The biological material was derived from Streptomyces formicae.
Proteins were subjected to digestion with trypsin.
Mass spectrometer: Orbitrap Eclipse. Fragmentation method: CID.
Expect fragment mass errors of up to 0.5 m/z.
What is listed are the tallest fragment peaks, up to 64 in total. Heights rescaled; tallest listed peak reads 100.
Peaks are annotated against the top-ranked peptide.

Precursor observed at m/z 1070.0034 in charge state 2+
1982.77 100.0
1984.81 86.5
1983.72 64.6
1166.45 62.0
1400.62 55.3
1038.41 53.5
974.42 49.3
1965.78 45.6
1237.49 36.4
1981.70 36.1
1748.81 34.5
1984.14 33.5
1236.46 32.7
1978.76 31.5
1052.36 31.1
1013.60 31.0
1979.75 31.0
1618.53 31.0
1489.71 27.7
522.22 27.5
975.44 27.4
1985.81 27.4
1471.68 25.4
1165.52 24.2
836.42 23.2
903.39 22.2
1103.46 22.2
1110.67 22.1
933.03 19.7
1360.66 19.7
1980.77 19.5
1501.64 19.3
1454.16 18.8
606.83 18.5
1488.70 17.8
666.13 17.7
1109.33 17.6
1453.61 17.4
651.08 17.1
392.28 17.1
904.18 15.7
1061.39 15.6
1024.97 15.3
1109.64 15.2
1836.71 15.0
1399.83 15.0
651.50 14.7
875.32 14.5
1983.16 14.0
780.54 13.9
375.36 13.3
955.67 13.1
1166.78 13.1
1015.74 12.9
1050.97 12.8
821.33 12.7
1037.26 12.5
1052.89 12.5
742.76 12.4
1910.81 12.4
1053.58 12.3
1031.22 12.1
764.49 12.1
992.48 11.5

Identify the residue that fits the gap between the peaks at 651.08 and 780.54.
That is a gap of 129.46, so it matches glutamate (E) (residue mass 129.04).

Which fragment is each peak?
375.36 y3, 522.22 y4, 651.08 y5, 780.54 y6, 1037.26 y9, 1165.52 y11, 1236.46 y12, 1399.83 y13, 392.28 b1, 903.39 b5, 974.42 b6, 1031.22 b7, 1488.70 b12, 1013.60 b7-H2O, 875.32 a5 or y7-H2O, 975.44 b6 isotope

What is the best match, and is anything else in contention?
{"[+304.2071]-SSC[+57.0215]TYAGAGSLEEFAER": "99%"}